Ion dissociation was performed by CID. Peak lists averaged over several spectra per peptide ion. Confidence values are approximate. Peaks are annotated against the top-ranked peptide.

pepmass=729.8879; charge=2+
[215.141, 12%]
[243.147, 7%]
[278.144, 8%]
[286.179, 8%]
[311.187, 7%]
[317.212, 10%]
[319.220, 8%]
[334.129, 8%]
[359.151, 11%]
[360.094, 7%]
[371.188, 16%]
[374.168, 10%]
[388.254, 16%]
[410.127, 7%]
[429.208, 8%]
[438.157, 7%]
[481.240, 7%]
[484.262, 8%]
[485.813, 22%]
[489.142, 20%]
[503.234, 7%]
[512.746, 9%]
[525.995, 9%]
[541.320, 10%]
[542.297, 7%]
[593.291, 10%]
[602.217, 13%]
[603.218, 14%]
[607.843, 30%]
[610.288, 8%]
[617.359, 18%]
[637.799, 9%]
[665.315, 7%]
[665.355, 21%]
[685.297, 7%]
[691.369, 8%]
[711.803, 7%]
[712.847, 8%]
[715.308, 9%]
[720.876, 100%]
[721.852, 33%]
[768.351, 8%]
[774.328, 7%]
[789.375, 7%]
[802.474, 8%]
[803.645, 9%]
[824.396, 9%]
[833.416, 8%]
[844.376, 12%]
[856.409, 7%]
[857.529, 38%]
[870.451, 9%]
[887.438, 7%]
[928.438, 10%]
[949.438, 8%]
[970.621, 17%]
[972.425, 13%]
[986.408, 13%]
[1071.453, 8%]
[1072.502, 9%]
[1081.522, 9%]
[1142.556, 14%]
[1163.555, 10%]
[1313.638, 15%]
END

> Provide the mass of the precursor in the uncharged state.
In daltons, 1457.761, from (m/z − 1.00728) × 2.

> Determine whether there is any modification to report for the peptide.
No.

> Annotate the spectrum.
y(3) +GLK (317.212); y(4) +A (388.254); y(8) (857.529); y(9) +L (970.621); y(9)(2+) (485.813); y(11)(2+) +DE (607.843); y(12)(2+) +D (665.355); b(3) +EDD (360.094); b(4) +E (489.142); b(5) +L (602.217); b(8) +KLE (972.425); b(10) +VA (1142.556); y(10)-18(2+) (541.320); p-18(2+) (720.876)

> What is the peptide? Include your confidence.
EDDELKLEVAGLK (99%)